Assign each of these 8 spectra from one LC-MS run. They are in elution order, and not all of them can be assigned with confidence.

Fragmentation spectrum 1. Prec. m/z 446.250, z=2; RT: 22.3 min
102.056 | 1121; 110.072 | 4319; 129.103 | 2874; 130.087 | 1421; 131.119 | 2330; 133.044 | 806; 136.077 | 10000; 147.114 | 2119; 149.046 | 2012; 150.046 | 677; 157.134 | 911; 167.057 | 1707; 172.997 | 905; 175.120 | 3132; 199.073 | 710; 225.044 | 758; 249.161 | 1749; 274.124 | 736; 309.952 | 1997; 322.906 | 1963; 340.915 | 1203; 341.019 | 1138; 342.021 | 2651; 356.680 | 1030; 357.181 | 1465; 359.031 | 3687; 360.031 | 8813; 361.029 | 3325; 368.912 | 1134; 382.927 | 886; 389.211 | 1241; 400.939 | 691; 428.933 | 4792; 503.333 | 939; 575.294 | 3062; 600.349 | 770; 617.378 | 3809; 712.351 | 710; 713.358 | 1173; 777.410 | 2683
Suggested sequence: LC[Carbamidomethyl]NSLKR selected as M+1
Probability: 0.98
Modifications: carbamidomethylation on C2
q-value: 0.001
Explained peaks:
102.056 | 1121 = ?; 110.072 | 4319 = ?; 129.103 | 2874 = ?; 130.087 | 1421 = ?; 131.119 | 2330 = ?; 133.044 | 806 = imm(C(cam)); 136.077 | 10000 = ?; 147.114 | 2119 = ?; 149.046 | 2012 = ?; 150.046 | 677 = ?; 157.134 | 911 = ?; 167.057 | 1707 = ?; 172.997 | 905 = ?; 175.120 | 3132 = y1; 199.073 | 710 = ?; 225.044 | 758 = ?; 249.161 | 1749 = ?; 274.124 | 736 = b2; 309.952 | 1997 = ?; 322.906 | 1963 = ?; 340.915 | 1203 = ?; 341.019 | 1138 = ?; 342.021 | 2651 = ?; 356.680 | 1030 = ?; 357.181 | 1465 = ?; 359.031 | 3687 = ?; 360.031 | 8813 = ?; 361.029 | 3325 = ?; 368.912 | 1134 = ?; 382.927 | 886 = ?; 389.211 | 1241 = y6++; 400.939 | 691 = ?; 428.933 | 4792 = ?; 503.333 | 939 = y4; 575.294 | 3062 = ?; 600.349 | 770 = y5-NH3; 617.378 | 3809 = y5; 712.351 | 710 = ?; 713.358 | 1173 = ?; 777.410 | 2683 = y6

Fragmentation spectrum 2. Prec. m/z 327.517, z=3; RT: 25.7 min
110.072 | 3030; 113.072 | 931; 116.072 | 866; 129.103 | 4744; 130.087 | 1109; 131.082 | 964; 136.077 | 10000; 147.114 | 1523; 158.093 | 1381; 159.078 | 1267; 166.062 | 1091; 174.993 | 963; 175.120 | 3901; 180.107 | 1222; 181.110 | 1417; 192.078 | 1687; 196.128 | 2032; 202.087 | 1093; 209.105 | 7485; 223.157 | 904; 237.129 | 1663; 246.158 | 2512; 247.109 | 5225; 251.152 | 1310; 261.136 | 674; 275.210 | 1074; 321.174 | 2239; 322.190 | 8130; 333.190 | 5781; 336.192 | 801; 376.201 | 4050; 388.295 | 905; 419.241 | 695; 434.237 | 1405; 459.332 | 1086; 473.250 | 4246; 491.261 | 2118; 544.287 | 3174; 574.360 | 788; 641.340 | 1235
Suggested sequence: AHLPAGTSAR
Probability: 0.99
Modifications: none
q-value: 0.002
Organism: Bombyx mori
Peptide ends: one end was not made by the enzyme
Explained peaks:
110.072 | 3030 = imm(H); 113.072 | 931 = ?; 116.072 | 866 = ?; 129.103 | 4744 = ?; 130.087 | 1109 = ?; 131.082 | 964 = GT-CO internal; 136.077 | 10000 = ?; 147.114 | 1523 = ?; 158.093 | 1381 = y1-NH3; 159.078 | 1267 = GT internal; 166.062 | 1091 = ?; 174.993 | 963 = ?; 175.120 | 3901 = y1; 180.107 | 1222 = ?; 181.110 | 1417 = a2; 192.078 | 1687 = ?; 196.128 | 2032 = ?; 202.087 | 1093 = ?; 209.105 | 7485 = b2; 223.157 | 904 = HL-CO internal; 237.129 | 1663 = y5-H2O++; 246.158 | 2512 = y2; 247.109 | 5225 = ?; 251.152 | 1310 = HL internal; 261.136 | 674 = ?; 275.210 | 1074 = ?; 321.174 | 2239 = y7-H2O++; 322.190 | 8130 = b3; 333.190 | 5781 = y3; 336.192 | 801 = ?; 376.201 | 4050 = ?; 388.295 | 905 = ?; 419.241 | 695 = b4; 434.237 | 1405 = y4; 459.332 | 1086 = ?; 473.250 | 4246 = y5-H2O; 491.261 | 2118 = y5; 544.287 | 3174 = y6-H2O; 574.360 | 788 = ?; 641.340 | 1235 = y7-H2O

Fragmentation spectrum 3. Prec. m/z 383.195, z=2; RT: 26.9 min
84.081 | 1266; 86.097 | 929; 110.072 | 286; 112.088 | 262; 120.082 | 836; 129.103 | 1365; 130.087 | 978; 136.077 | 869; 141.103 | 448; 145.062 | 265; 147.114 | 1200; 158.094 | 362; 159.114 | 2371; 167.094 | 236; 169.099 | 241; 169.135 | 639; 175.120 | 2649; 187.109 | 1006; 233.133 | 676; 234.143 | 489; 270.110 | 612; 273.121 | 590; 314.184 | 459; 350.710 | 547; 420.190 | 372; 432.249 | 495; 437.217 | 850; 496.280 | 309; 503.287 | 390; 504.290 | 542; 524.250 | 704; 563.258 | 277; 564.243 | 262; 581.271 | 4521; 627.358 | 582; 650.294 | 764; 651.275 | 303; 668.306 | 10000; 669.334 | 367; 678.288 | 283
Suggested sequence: not identified

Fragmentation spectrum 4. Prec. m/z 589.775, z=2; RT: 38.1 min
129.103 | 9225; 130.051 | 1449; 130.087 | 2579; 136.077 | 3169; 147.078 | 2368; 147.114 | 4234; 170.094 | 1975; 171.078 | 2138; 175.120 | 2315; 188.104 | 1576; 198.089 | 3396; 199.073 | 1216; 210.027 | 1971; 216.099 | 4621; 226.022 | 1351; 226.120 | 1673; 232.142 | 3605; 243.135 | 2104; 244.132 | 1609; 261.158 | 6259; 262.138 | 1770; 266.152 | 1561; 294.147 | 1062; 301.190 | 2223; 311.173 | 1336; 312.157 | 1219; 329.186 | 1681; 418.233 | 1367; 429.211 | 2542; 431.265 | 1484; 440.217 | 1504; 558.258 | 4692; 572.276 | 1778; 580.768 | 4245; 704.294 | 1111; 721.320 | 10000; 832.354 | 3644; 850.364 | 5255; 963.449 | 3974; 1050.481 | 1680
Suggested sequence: QSLEYEN[Ammonia-loss]QGK
Probability: 0.50
Not ruled out: QSLEYENQ[Ammonia-loss]GK, 0.25; anything else, 0.25
Explained peaks for the leading candidate:
129.103 | 9225 = y1-H2O; 130.051 | 1449 = ?; 130.087 | 2579 = y1-NH3; 136.077 | 3169 = imm(Y); 147.078 | 2368 = ?; 147.114 | 4234 = y1; 170.094 | 1975 = ?; 171.078 | 2138 = ?; 175.120 | 2315 = ?; 188.104 | 1576 = a2; 198.089 | 3396 = b2-H2O; 199.073 | 1216 = b2-NH3; 210.027 | 1971 = ?; 216.099 | 4621 = b2; 226.022 | 1351 = ?; 226.120 | 1673 = ?; 232.142 | 3605 = ?; 243.135 | 2104 = LE internal; 244.132 | 1609 = ?; 261.158 | 6259 = ?; 262.138 | 1770 = ?; 266.152 | 1561 = ?; 294.147 | 1062 = ?; 301.190 | 2223 = a3; 311.173 | 1336 = b3-H2O; 312.157 | 1219 = b3-NH3; 329.186 | 1681 = b3; 418.233 | 1367 = ?; 429.211 | 2542 = y4; 431.265 | 1484 = ?; 440.217 | 1504 = b4-H2O; 558.258 | 4692 = y5; 572.276 | 1778 = ?; 580.768 | 4245 = precursor-H2O++; 704.294 | 1111 = y6-NH3; 721.320 | 10000 = y6; 832.354 | 3644 = y7-H2O; 850.364 | 5255 = y7; 963.449 | 3974 = y8; 1050.481 | 1680 = y9

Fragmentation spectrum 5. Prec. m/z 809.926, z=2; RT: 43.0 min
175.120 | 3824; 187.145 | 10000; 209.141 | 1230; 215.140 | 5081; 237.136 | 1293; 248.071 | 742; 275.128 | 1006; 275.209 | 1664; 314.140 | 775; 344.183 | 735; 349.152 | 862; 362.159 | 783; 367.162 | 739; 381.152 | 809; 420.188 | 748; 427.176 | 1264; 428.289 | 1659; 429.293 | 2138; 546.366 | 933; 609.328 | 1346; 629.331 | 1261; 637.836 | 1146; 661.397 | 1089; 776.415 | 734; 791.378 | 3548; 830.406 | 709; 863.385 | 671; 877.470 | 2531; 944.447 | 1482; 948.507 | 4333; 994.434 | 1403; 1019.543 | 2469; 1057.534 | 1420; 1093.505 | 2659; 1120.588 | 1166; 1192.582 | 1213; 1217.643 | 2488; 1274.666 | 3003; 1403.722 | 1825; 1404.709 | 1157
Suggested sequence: TLEGPTAATDDATVKK selected as M+1
Probability: 0.99
Modifications: none
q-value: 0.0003
Organism: Bombyx mori
Explained peaks:
175.120 | 3824 = ?; 187.145 | 10000 = a2; 209.141 | 1230 = ?; 215.140 | 5081 = b2; 237.136 | 1293 = ?; 248.071 | 742 = ?; 275.128 | 1006 = ?; 275.209 | 1664 = y2; 314.140 | 775 = ?; 344.183 | 735 = b3; 349.152 | 862 = ?; 362.159 | 783 = ?; 367.162 | 739 = ?; 381.152 | 809 = ?; 420.188 | 748 = ?; 427.176 | 1264 = ?; 428.289 | 1659 = ?; 429.293 | 2138 = ?; 546.366 | 933 = y5; 609.328 | 1346 = y12++; 629.331 | 1261 = y13-NH3++; 637.836 | 1146 = y13++; 661.397 | 1089 = y6; 776.415 | 734 = y7; 791.378 | 3548 = ?; 830.406 | 709 = ?; 863.385 | 671 = ?; 877.470 | 2531 = y8; 944.447 | 1482 = ?; 948.507 | 4333 = y9; 994.434 | 1403 = ?; 1019.543 | 2469 = y10; 1057.534 | 1420 = ?; 1093.505 | 2659 = ?; 1120.588 | 1166 = y11; 1192.582 | 1213 = ?; 1217.643 | 2488 = y12; 1274.666 | 3003 = y13; 1403.722 | 1825 = y14; 1404.709 | 1157 = ?

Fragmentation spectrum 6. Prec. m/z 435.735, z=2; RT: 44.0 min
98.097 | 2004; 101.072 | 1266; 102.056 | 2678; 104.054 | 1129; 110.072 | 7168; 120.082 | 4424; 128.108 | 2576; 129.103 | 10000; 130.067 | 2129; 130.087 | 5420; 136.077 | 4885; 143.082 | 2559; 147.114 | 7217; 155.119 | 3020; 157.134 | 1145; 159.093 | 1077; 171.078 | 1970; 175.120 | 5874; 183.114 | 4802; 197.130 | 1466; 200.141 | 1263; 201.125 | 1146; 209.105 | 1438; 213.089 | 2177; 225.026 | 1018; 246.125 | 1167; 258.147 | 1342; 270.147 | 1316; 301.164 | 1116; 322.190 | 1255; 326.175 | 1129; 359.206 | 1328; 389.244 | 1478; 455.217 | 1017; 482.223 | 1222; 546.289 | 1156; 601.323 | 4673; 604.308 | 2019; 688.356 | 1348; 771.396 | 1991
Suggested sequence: [Delta:H(2)C(2)]-VGSPDLEK
Probability: 0.55
Not ruled out: anything else, 0.45
Explained peaks:
98.097 | 2004 = a1; 101.072 | 1266 = ?; 102.056 | 2678 = imm(E); 104.054 | 1129 = ?; 110.072 | 7168 = ?; 120.082 | 4424 = ?; 128.108 | 2576 = ?; 129.103 | 10000 = y1-H2O; 130.067 | 2129 = ?; 130.087 | 5420 = y1-NH3; 136.077 | 4885 = ?; 143.082 | 2559 = ?; 147.114 | 7217 = y1; 155.119 | 3020 = a2; 157.134 | 1145 = ?; 159.093 | 1077 = ?; 171.078 | 1970 = ?; 175.120 | 5874 = ?; 183.114 | 4802 = b2; 197.130 | 1466 = ?; 200.141 | 1263 = ?; 201.125 | 1146 = ?; 209.105 | 1438 = ?; 213.089 | 2177 = ?; 225.026 | 1018 = ?; 246.125 | 1167 = ?; 258.147 | 1342 = y2-H2O; 270.147 | 1316 = b3; 301.164 | 1116 = y5++; 322.190 | 1255 = ?; 326.175 | 1129 = PDL internal; 359.206 | 1328 = ?; 389.244 | 1478 = y3; 455.217 | 1017 = PDLE internal; 482.223 | 1222 = ?; 546.289 | 1156 = ?; 601.323 | 4673 = y5; 604.308 | 2019 = ?; 688.356 | 1348 = y6; 771.396 | 1991 = ?

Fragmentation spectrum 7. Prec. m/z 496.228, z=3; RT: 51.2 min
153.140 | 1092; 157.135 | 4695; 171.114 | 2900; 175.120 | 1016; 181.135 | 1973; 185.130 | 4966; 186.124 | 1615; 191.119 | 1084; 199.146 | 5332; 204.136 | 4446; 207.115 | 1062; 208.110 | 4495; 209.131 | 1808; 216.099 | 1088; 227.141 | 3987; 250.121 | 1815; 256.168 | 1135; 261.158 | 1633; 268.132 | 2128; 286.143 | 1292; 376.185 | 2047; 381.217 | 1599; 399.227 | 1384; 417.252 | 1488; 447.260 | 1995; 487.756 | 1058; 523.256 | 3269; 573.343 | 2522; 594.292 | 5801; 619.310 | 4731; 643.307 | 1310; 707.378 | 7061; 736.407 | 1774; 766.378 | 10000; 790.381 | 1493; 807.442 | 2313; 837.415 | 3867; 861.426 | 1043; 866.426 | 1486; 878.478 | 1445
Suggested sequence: TNEEFGYQHSFK
Probability: 0.30
Not ruled out: anything else, 0.70
Explained peaks:
153.140 | 1092 = ?; 157.135 | 4695 = ?; 171.114 | 2900 = ?; 175.120 | 1016 = ?; 181.135 | 1973 = ?; 185.130 | 4966 = ?; 186.124 | 1615 = ?; 191.119 | 1084 = ?; 199.146 | 5332 = ?; 204.136 | 4446 = ?; 207.115 | 1062 = ?; 208.110 | 4495 = ?; 209.131 | 1808 = ?; 216.099 | 1088 = b2; 227.141 | 3987 = ?; 250.121 | 1815 = ?; 256.168 | 1135 = ?; 261.158 | 1633 = ?; 268.132 | 2128 = ?; 286.143 | 1292 = ?; 376.185 | 2047 = ?; 381.217 | 1599 = y3; 399.227 | 1384 = ?; 417.252 | 1488 = ?; 447.260 | 1995 = ?; 487.756 | 1058 = ?; 523.256 | 3269 = ?; 573.343 | 2522 = ?; 594.292 | 5801 = ?; 619.310 | 4731 = ?; 643.307 | 1310 = ?; 707.378 | 7061 = ?; 736.407 | 1774 = ?; 766.378 | 10000 = ?; 790.381 | 1493 = ?; 807.442 | 2313 = ?; 837.415 | 3867 = ?; 861.426 | 1043 = ?; 866.426 | 1486 = y7; 878.478 | 1445 = ?

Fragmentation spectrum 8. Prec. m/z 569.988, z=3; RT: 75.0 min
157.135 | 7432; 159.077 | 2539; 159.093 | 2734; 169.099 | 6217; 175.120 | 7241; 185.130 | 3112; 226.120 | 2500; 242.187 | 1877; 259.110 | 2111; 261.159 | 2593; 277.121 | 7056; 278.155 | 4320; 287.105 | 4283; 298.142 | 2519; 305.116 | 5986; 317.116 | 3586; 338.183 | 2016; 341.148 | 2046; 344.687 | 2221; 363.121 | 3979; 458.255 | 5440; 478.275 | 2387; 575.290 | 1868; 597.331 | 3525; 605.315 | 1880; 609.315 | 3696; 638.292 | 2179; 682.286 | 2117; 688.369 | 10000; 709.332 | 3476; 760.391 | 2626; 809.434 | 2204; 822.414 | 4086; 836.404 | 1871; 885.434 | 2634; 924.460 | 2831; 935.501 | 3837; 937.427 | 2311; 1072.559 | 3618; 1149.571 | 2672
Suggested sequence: ALITVHHLLAYGNER selected as M+1
Probability: 0.99
Modifications: none
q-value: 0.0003
Explained peaks:
157.135 | 7432 = a2; 159.077 | 2539 = ?; 159.093 | 2734 = ?; 169.099 | 6217 = ?; 175.120 | 7241 = y1; 185.130 | 3112 = b2; 226.120 | 2500 = ?; 242.187 | 1877 = ?; 259.110 | 2111 = ?; 261.159 | 2593 = ?; 277.121 | 7056 = ?; 278.155 | 4320 = ?; 287.105 | 4283 = ?; 298.142 | 2519 = ?; 305.116 | 5986 = ?; 317.116 | 3586 = ?; 338.183 | 2016 = TVH internal; 341.148 | 2046 = ?; 344.687 | 2221 = ?; 363.121 | 3979 = ?; 458.255 | 5440 = ?; 478.275 | 2387 = ?; 575.290 | 1868 = ?; 597.331 | 3525 = ?; 605.315 | 1880 = y10++; 609.315 | 3696 = ?; 638.292 | 2179 = y5; 682.286 | 2117 = ?; 688.369 | 10000 = ?; 709.332 | 3476 = y6; 760.391 | 2626 = ?; 809.434 | 2204 = ?; 822.414 | 4086 = y7; 836.404 | 1871 = ?; 885.434 | 2634 = ?; 924.460 | 2831 = ?; 935.501 | 3837 = y8; 937.427 | 2311 = ?; 1072.559 | 3618 = y9; 1149.571 | 2672 = ?

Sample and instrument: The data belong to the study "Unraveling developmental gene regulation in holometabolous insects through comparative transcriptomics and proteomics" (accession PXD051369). The sample was taken from Bombyx mori. Sample details: material: whole animal; time: egg, freshly laid (white); stage: egg. Digestion enzyme: trypsin. MS instrument: Orbitrap Exploris 480 | fragmentation: HCD.